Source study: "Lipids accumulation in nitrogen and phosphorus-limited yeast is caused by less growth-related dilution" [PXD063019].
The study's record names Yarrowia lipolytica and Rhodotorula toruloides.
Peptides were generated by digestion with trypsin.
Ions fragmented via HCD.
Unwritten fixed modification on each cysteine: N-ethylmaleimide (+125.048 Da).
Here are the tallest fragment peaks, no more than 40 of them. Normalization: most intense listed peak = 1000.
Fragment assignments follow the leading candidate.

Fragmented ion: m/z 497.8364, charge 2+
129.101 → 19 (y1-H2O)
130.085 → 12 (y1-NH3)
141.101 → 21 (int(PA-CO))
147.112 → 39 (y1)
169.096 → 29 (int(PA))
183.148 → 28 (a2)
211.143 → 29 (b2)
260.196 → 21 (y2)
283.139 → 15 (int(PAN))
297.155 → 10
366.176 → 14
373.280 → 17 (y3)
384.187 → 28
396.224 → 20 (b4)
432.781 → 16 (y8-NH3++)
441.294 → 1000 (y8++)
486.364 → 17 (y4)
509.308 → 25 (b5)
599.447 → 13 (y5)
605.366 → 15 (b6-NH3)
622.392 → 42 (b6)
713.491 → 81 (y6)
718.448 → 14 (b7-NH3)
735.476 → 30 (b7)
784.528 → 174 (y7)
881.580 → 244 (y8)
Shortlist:
* IPANLLLLK (99%)
Chemical formula: C48H87N11O11; Precursor mass error: -0.4 ppm; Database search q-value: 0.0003; Precursor neutral mass: 993.658 Da